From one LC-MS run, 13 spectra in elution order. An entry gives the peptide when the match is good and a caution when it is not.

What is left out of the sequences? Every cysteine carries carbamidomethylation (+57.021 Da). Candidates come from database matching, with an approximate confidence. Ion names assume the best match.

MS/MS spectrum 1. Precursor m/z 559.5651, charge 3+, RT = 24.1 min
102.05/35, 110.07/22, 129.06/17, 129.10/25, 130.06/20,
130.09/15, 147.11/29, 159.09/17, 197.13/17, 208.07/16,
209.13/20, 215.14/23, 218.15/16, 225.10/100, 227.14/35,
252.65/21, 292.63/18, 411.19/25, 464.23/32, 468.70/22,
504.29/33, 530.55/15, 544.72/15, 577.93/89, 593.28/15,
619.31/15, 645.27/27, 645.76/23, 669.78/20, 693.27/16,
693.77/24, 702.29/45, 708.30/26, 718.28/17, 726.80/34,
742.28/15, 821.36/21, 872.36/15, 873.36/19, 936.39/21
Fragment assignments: y1 (147.11); y3²⁺ (209.13); y4 (504.29); y4²⁺ (252.65); y5 (619.31); y7 (821.36); y7²⁺ (411.19); y8 (936.39); y8²⁺ (468.70); y11²⁺ (669.78); y12²⁺ (726.80); y13³⁺ (530.55); b2 (225.10); y1-H2O (129.10); y1-NH3 (130.09); y12-NH3²⁺ (718.28); E immonium (102.05); H immonium (110.07); W immonium (159.09)
Peptide call: SHNSWEN(+0.98)SDDSRNK
Estimated confidence: secure
Close rivals: n/a

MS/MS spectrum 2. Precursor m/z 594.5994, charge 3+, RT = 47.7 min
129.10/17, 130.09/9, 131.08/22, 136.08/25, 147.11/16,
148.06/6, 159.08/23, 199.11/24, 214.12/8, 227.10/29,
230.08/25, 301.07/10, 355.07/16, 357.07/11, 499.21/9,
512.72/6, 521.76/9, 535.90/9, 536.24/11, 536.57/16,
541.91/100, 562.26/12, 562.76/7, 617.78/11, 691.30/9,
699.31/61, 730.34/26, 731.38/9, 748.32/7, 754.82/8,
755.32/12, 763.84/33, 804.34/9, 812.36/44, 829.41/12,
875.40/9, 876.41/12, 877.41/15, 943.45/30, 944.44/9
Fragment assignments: y1 (147.11); y9²⁺ (617.78); y10²⁺ (699.31); y11²⁺ (763.84); y12²⁺ (812.36); y12³⁺ (541.91); b2 (159.08); y1-H2O (129.10); y1-NH3 (130.09); y11-H2O²⁺ (754.82); y11-NH3²⁺ (755.32); a2 (131.08); Y immonium (136.08)
Peptide call: ASPEYEENMHRYQK
Estimated confidence: probable
Close rivals: n/a

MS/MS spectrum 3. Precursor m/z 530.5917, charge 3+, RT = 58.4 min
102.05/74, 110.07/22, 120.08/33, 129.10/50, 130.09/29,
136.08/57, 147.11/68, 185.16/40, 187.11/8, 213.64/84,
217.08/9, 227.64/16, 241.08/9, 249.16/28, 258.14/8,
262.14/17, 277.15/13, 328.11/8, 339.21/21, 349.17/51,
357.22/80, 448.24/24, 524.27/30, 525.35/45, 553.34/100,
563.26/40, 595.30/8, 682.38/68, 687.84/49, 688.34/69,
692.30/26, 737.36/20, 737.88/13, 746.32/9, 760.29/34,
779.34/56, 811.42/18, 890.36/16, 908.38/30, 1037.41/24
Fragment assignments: y1 (147.11); y2 (262.14); y3 (349.17); y4 (448.24); y5 (563.26); y6 (692.30); y7 (779.34); y8 (908.38); y9 (1037.41); b3 (357.22); b4²⁺ (227.64); b5 (553.34); b6 (682.38); b7 (811.42); y1-H2O (129.10); y1-NH3 (130.09); y8-H2O (890.36); b3-H2O (339.21); a5 (525.35); internal VS (187.11); internal ES (217.08); E immonium (102.05)
Peptide call: RISPVEESEDVSN(+0.98)K
Estimated confidence: secure
Close rivals: n/a

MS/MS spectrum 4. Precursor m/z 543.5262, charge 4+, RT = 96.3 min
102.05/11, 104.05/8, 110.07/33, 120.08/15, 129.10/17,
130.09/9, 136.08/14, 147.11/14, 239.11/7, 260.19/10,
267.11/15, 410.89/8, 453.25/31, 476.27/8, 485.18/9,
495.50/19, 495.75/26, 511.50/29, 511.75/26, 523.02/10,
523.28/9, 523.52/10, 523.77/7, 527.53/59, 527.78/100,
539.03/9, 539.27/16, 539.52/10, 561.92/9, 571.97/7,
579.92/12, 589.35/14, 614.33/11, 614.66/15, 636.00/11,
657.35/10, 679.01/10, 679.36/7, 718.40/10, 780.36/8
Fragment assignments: y1 (147.11); y10³⁺ (453.25); b2 (267.11); b4 (485.18); y1-H2O (129.10); y1-NH3 (130.09); y9-NH3²⁺ (614.33); a2 (239.11); parent-CH4SO⁴⁺ (527.53); parent-H2O⁴⁺ (539.03); parent-NH3⁴⁺ (539.27); E immonium (102.05); M immonium (104.05); H immonium (110.07); parent-CH4SO⁴⁺+i (527.78); parent-NH3⁴⁺+i (539.52)
Peptide call: HEAM(+15.99)ITDLEERLRREEK
Estimated confidence: probable
Close rivals: n/a

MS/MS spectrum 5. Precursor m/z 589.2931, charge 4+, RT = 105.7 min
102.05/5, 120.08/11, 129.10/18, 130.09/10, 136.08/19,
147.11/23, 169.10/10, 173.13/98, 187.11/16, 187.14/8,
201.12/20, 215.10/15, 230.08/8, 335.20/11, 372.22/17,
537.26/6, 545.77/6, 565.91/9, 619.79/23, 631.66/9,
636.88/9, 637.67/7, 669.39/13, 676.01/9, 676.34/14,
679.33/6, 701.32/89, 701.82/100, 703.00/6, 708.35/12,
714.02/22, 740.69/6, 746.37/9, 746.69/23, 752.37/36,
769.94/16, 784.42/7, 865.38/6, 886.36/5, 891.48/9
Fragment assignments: y1 (147.11); y13²⁺ (636.88); y15²⁺ (769.94); y17²⁺ (891.48); y18³⁺ (637.67); y19³⁺ (676.01); y20³⁺ (714.02); y21³⁺ (752.37); b2 (215.10); y1-H2O (129.10); y1-NH3 (130.09); y2-NH3 (201.12); a2 (187.11); E immonium (102.05); y19³⁺+i (676.34)
Peptide call: VDNDENEHQ(+0.98)LSLRTVSLGAGAK
Estimated confidence: favoured
Close rivals: VDNDEN(+0.98)EHQLSLRTVSLGAGAK - outside chance

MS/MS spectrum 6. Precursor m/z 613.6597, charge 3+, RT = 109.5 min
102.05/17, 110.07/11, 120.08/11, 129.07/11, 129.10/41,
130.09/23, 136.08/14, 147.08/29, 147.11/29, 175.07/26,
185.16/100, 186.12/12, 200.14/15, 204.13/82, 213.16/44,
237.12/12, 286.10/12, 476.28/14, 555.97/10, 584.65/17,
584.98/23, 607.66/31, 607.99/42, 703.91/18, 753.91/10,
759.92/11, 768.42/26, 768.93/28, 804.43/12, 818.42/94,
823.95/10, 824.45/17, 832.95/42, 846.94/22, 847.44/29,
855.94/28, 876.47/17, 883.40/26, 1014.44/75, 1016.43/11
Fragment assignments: y1 (147.11); y2 (204.13); y12²⁺ (703.91); y14²⁺ (832.95); y15²⁺ (876.47); y15³⁺ (584.65); b2 (175.07); b13²⁺ (753.91); b14²⁺ (818.42); b15²⁺ (846.94); y1-H2O (129.10); y1-NH3 (130.09); y2-H2O (186.12); y13-NH3²⁺ (759.92); y14-H2O²⁺ (823.95); y14-NH3²⁺ (824.45); b3-H2O (286.10); a2 (147.08); parent-H2O³⁺ (607.66); parent-NH3³⁺ (607.99); E immonium (102.05); H immonium (110.07); y15³⁺+i (584.98); b15²⁺+i (847.44)
Peptide call: SSEEAVREVHRLIEGK
Estimated confidence: probable
Close rivals: n/a

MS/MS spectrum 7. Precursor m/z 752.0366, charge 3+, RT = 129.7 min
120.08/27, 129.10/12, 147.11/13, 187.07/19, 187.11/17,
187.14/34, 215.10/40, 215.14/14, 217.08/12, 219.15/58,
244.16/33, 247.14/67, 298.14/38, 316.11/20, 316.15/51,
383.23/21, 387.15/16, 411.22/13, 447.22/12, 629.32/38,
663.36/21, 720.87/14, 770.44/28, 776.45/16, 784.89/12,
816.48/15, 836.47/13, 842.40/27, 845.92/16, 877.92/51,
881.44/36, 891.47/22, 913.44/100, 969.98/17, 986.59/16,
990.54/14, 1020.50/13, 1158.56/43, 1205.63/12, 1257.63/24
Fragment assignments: y1 (147.11); y6 (663.36); y7 (776.45); y8 (891.47); y9 (990.54); y11 (1205.63); y14²⁺ (784.89); y15²⁺ (842.40); y16²⁺ (877.92); y17²⁺ (913.44); y18²⁺ (969.98); y19²⁺ (1020.50); b2 (215.10); b3 (316.15); y1-H2O (129.10); y16-CH4SO²⁺ (845.92); y17-CH4SO²⁺ (881.44); b3-H2O (298.14); b4-H2O (411.22); a2 (187.11); internal AD (187.07); internal TI-CO (187.14); internal TI (215.14); internal DT (217.08); internal ADE (316.11); internal AADE (387.15); F immonium (120.08)
Peptide call: VDTIAADESFSQVDLGGRVM(+15.99)K
Estimated confidence: secure
Close rivals: n/a
Probable co-eluting peptide: FVVDGDTPLIENGK/2 at m/z 752.39, with b2 (247.14); y4 (447.22); y7 (770.44); y11 (1158.56); y12 (1257.63)

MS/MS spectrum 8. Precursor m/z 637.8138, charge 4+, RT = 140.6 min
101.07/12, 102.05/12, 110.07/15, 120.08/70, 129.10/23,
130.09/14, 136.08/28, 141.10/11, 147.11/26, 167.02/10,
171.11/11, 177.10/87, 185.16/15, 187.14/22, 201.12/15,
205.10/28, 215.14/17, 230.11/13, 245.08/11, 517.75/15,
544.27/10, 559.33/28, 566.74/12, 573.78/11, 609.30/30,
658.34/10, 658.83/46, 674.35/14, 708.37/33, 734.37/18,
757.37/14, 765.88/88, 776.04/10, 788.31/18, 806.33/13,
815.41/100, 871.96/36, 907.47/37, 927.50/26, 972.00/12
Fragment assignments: y1 (147.11); y4 (559.33); y5 (674.35); y9²⁺ (573.78); y10²⁺ (609.30); y11²⁺ (658.83); y12²⁺ (708.37); y13²⁺ (765.88); y14²⁺ (815.41); y15²⁺ (871.96); y16²⁺ (907.47); b2 (205.10); b8 (806.33); y1-H2O (129.10); y1-NH3 (130.09); y13-NH3²⁺ (757.37); b8-H2O (788.31); a2 (177.10); internal VA (171.11); internal DE (245.08); Q immonium (101.07); E immonium (102.05); F immonium (120.08)
Peptide call: GFGTDEQAIVDVVANRSN(+0.98)DQRQK
Estimated confidence: uncertain
Close rivals: GFGTDEQAIVDVVAN(+0.98)RSNDQRQK - outside chance

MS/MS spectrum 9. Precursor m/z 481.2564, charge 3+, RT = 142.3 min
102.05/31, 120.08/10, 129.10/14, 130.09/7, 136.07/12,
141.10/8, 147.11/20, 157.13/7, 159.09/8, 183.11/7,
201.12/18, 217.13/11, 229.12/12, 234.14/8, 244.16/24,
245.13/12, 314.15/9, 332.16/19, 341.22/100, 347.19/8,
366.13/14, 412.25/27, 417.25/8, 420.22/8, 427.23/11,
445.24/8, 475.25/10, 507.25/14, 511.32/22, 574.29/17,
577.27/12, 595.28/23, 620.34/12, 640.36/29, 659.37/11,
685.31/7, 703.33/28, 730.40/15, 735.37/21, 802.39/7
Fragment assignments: y1 (147.11); y2 (244.16); y3 (341.22); y4 (412.25); y5 (511.32); y6 (640.36); b2 (245.13); b3 (332.16); b4 (445.24); b5 (574.29); b6 (703.33); b7 (802.39); y1-H2O (129.10); y1-NH3 (130.09); b3-H2O (314.15); b4-H2O (427.23); a2 (217.13); a4 (417.25); parent-H2O³⁺ (475.25); internal SI-H2O (183.11); internal SI (201.12); internal EV (229.12); E immonium (102.05); F immonium (120.08)
Peptide call: PFSIEEVEVAPPK
Estimated confidence: secure
Close rivals: n/a

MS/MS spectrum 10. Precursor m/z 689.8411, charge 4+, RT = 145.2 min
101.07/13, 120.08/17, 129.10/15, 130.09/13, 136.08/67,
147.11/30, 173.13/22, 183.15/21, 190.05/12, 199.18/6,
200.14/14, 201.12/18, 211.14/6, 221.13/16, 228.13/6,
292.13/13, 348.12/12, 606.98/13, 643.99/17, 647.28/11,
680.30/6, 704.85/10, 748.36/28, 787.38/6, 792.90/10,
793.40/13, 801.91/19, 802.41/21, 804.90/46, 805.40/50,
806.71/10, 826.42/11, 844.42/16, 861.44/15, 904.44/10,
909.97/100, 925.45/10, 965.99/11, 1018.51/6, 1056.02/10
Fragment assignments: y1 (147.11); y12²⁺ (704.85); y13²⁺ (748.36); y14²⁺ (804.90); y15²⁺ (861.44); y16²⁺ (909.97); y16³⁺ (606.98); b2 (201.12); b6 (647.28); y1-H2O (129.10); y1-NH3 (130.09); a2 (173.13); internal PI-CO (183.15); internal PI (211.14); internal YQ (292.13); Q immonium (101.07); F immonium (120.08); Y immonium (136.08); y14²⁺+i (805.40)
Peptide call: LSDTTEYQPILSSYSHRAQEFGVK
Estimated confidence: probable
Close rivals: n/a

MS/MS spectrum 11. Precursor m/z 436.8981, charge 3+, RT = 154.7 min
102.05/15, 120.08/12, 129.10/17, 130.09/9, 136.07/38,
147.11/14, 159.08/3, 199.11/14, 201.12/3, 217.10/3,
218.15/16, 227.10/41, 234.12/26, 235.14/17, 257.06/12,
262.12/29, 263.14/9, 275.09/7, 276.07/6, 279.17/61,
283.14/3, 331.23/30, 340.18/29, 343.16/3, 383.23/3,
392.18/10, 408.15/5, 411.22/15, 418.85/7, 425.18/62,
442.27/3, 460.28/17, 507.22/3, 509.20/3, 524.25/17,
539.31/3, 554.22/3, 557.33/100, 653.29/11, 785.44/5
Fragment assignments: y1 (147.11); y2 (218.15); y3 (331.23); y4 (460.28); y5 (557.33); y5²⁺ (279.17); y7 (785.44); b2 (262.12); b3 (425.18); b4 (524.25); b5 (653.29); y1-H2O (129.10); y1-NH3 (130.09); y2-NH3 (201.12); y4-H2O (442.27); b3-NH3 (408.15); b4-NH3 (507.22); a2 (234.12); internal PE-CO (199.11); internal PE (227.10); internal YV-CO (235.14); internal YV (263.14); internal PEL (340.18); internal PELA (411.22); E immonium (102.05); F immonium (120.08); Y immonium (136.07)
Peptide call: NFYVEVPELAK
Estimated confidence: secure
Close rivals: n/a

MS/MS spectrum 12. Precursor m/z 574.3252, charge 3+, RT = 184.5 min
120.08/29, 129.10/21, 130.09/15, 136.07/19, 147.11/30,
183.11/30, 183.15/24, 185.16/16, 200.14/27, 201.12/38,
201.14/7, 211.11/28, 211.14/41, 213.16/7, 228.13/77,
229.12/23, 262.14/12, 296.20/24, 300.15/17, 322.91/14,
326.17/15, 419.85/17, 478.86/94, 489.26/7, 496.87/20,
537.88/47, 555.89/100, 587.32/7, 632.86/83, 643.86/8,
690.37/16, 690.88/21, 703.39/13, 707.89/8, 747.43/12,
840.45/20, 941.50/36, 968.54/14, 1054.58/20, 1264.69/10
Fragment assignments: y1 (147.11); y2 (262.14); y4 (489.26); y6 (703.39); y7 (840.45); y8 (941.50); y9 (1054.58); y11²⁺ (632.86); y12²⁺ (690.37); b2 (228.13); y1-H2O (129.10); y1-NH3 (130.09); b2-NH3 (211.11); a2 (200.14); internal LDP (326.17); a2+i (201.14); y12²⁺+i (690.88)
Peptide call: LNLDPLITHTLNLDK isolated at M+1
Estimated confidence: probable
Close rivals: n/a

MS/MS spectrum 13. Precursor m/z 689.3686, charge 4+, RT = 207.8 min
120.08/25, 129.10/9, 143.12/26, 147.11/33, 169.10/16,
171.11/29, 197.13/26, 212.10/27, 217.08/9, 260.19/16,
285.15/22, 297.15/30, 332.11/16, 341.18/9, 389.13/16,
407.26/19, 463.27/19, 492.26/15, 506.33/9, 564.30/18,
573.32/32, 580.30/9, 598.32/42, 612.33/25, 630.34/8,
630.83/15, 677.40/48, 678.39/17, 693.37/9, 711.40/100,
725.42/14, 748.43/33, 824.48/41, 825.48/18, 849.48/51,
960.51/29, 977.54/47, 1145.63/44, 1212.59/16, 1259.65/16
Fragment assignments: y1 (147.11); y2 (260.19); y3 (407.26); y4 (506.33); y6 (677.40); y7 (748.43); y8 (849.48); y9 (977.54); y11 (1145.63); y11²⁺ (573.32); y12 (1259.65); y12²⁺ (630.34); b2 (197.13); b7 (598.32); b8 (711.40); b9 (824.48); b13 (1212.59); y1-H2O (129.10); y9-NH3 (960.51); y11-H2O²⁺ (564.30); b7-H2O (580.30); internal GI-CO (143.12); internal PA (169.10); internal GI (171.11); internal NP (212.10); internal TN(+0.98) (217.08); internal GIN (285.15); internal PAQ (297.15); internal TN(+0.98)D (332.11); internal PAAT (341.18); internal TN(+0.98)DG (389.13); F immonium (120.08)
Peptide call: VPAATSAIITN(+0.98)DGIGINPAQTAGNVFLK
Estimated confidence: favoured
Close rivals: VPAATSAIITNDGIGIN(+0.98)PAQTAGNVFLK - outside chance

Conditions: The sample comes from Homo sapiens. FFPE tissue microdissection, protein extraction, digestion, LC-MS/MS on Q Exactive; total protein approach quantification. Sample conditions: material: colorectal tissue, microdissected cells (FFPE); clinical group: adenoma. Peptides were generated by digestion with trypsin. Spectra were acquired by HCD fragmentation.